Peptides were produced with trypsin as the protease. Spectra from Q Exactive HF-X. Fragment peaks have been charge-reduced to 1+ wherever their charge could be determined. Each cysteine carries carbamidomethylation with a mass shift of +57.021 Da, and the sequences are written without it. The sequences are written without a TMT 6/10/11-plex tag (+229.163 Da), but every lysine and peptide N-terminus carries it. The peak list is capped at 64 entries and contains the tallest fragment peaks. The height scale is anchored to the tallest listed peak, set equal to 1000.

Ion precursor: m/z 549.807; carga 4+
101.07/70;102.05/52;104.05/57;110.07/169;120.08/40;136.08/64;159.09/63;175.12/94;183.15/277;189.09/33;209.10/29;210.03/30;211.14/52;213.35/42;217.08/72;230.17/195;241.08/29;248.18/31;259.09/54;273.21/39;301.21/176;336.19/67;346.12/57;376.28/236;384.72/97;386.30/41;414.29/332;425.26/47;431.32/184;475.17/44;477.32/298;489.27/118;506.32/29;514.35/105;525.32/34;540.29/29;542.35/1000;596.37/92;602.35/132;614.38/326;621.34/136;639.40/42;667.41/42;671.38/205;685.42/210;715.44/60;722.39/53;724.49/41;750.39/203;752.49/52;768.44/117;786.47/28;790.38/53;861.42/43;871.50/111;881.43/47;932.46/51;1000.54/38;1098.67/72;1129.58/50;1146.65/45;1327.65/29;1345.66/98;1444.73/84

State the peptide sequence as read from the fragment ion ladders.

With m/z 549.807 and charge 4+, the precursor has a neutral mass of 2195.199 Da.

For the y series, read from the C-terminus and start from water plus a proton (19.018):
y1 376.28: +357.26 = K(+229.16)
y2 477.32: +101.04 = T
y3 614.38: +137.06 = H
y4 685.42: +71.04 = A
y5 871.50: +186.08 = W
y6 1000.54: +129.04 = E
y7 1129.58: +129.04 = E
y9 1345.66: +216.08 = a gap that could be D + T, or E + S
y10 1444.73: +99.07 = V
From the final y ion to the full peptide (MH+): 751.48 = a gap, left open

Series: b; read from: N-terminus; start: a proton (1.007):
b1 301.21: +300.20 = A with the terminal +229.16
b2 414.29: +113.08 = L/I
b3 542.35: +128.06 = Q
b4 639.40: +97.05 = P
b5 752.49: +113.09 = L/I

So far the sequence reads ALQPLV<gap 216.08>EEWAHTK, with masses in place of the unread parts. Any L could be I.

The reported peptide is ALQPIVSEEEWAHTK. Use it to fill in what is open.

Gap 216.08 -> SE (216.075)
Peptide mass: 2195.199 Da (calculated).

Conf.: 0.99
Labelled peaks: 376.28 y1, 477.32 y2, 614.38 y3, 685.42 y4, 871.50 y5, 1000.54 y6, 1129.58 y7, 1345.66 y9, 1444.73 y10, 301.21 b1, 414.29 b2, 542.35 b3, 639.40 b4, 752.49 b5, 596.37 y3-18, 667.41 y4-18, 1327.65 y9-18, 525.32 b3-17, 273.21 a1, 386.30 a2, 514.35 a3, 724.49 a5, 183.15 int PI-28, 189.09 int SE-28, 209.10 int AH, 211.14 int PI, 217.08 int SE, 241.08 int EE-18, 259.09 int EE, 346.12 int SEE, 475.17 int SEEE, 101.07 imm Q, 102.05 imm E, 110.07 imm H, 159.09 imm W, 230.17 tag ion